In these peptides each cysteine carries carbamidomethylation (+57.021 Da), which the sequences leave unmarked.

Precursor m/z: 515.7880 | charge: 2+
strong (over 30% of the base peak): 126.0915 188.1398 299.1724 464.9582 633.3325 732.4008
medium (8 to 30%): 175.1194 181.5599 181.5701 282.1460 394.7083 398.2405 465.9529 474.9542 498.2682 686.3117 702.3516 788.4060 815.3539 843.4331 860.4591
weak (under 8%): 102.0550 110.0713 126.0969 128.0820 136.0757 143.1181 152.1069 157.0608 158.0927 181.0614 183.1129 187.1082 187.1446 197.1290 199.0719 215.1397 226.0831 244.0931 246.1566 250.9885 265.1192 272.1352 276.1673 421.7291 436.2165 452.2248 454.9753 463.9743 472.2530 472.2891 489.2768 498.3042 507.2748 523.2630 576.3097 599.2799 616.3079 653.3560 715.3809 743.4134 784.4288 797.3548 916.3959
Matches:
- K[+42.0106]QVGSNVTR, 99%
Calculated mass: 1029.5567 Da | Mass error: +4.6 ppm | Cleavages seen: 7 of 8 | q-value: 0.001 | Precursor neutral mass: 1029.561 Da
Assignments: y1 = 175.1194 | y2 = 276.1673 | y4 = 489.2768 | y5 = 576.3097 | y6 = 633.3325 | y7 = 732.4008 | y8 = 860.4591 | b2 = 299.1724 | b3 = 398.2405 | y1-17 = 158.0927 | y4-17 = 472.2530 | y6-17 = 616.3079 | y7-17 = 715.3809 | y8-17 = 843.4331 | y8-18^2+ = 421.7291 | b2-17 = 282.1460 | a1 = 143.1181 | precursor-17^2+ = 507.2748 | imm K(ac)-17 = 126.0915
Likely also present: LTESYSSSR, charge 2, m/z 515.25; its peaks: b2 = 215.1397 | y4 = 436.2165 | y5 = 599.2799 | y6 = 686.3117 | y7 = 815.3539 | y8 = 916.3959

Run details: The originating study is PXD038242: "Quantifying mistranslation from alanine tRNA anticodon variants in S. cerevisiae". The sample originates from Saccharomyces cerevisiae. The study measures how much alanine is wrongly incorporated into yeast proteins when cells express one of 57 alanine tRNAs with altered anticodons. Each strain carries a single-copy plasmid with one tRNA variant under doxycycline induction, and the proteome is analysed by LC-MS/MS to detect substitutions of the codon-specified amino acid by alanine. Recorded for this sample: material: cells; medium: medium lacking leucine and uracil. The proteins underwent trypsin digestion. The instrument in this experiment was Orbitrap Eclipse; ions were fragmented by HCD.